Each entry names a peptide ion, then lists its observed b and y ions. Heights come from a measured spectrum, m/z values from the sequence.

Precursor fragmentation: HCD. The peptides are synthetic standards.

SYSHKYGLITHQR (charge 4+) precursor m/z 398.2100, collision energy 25
175.119 [3] <y1>
220.622 [6] <y3++>
251.103 [7] <b2>
271.146 [8] <y4++>
303.178 [10] <y2>
327.688 [5] <y5++>
372.549 [3] <y9+++>
384.230 [2] <y6++>
412.741 [8] <y7++>
418.235 [15] <y10+++>
429.888 [2] <b11+++>
440.236 [15] <y3>
447.246 [100] <y11+++>
468.732 [1] <b8++>
494.272 [12] <y8++>
501.600 [28] <y12+++>
525.274 [1] <b9++>
541.284 [25] <y4>
558.320 [18] <y9++>
603.289 [1] <b5>
626.849 [2] <y10++>
654.368 [6] <y5>
670.365 [2] <y11++>
824.474 [2] <y7>
987.537 [1] <y8>

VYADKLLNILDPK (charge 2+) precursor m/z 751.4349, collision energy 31
147.113 [6] <y1>
244.166 [100] <y2>
359.193 [9] <y3>
472.277 [3] <y4>
577.298 [7] <b5>
585.361 [3] <y5>
690.382 [7] <b6>
699.404 [7] <y6>
803.466 [13] <b7>
812.488 [7] <y7>
917.509 [8] <b8>
925.572 [9] <y8>
1030.593 [9] <b9>
1143.677 [8] <b10>
1258.704 [51] <b11>

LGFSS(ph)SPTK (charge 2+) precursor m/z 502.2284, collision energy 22
147.113 [6] <y1>
171.113 [36] <b2>
318.181 [12] <b3>
345.213 [9] <y3>
405.213 [6] <b4>
417.176 [48] <y7++>
445.686 [3] <y8++>
599.244 [21] <y5>
686.276 [66] <y6>
833.344 [59] <y7>
890.366 [100] <y8>

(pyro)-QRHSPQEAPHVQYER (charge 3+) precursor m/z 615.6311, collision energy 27
175.119 [26] <y1>
268.140 [24] <b2>
359.175 [18] <b6++>
416.209 [17] <y6++>
423.696 [50] <b7++>
459.215 [77] <b8++>
464.735 [100] <y7++>
467.225 [13] <y3>
492.231 [11] <b4>
500.254 [37] <y8++>
564.775 [11] <y9++>
576.271 [34] <b10++>
595.283 [32] <y4>
625.805 [11] <b11++>
677.331 [17] <y11++>
694.352 [36] <y5>
717.343 [11] <b6>
789.376 [21] <y13++>
831.411 [19] <y6>
835.887 [18] <b14++>
846.385 [45] <b7>
917.422 [52] <b8>
928.464 [57] <y7>

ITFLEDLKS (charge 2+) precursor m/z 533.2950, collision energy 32
106.050 [2] <y1>
215.139 [58] <b2>
234.145 [36] <y2>
347.229 [32] <y3>
362.207 [15] <b3>
426.229 [5] <y7++>
462.256 [24] <y4>
475.292 [2] <b4>
591.298 [49] <y5>
604.334 [2] <b5>
704.383 [51] <y6>
719.361 [13] <b6>
851.451 [100] <y7>
952.499 [67] <y8>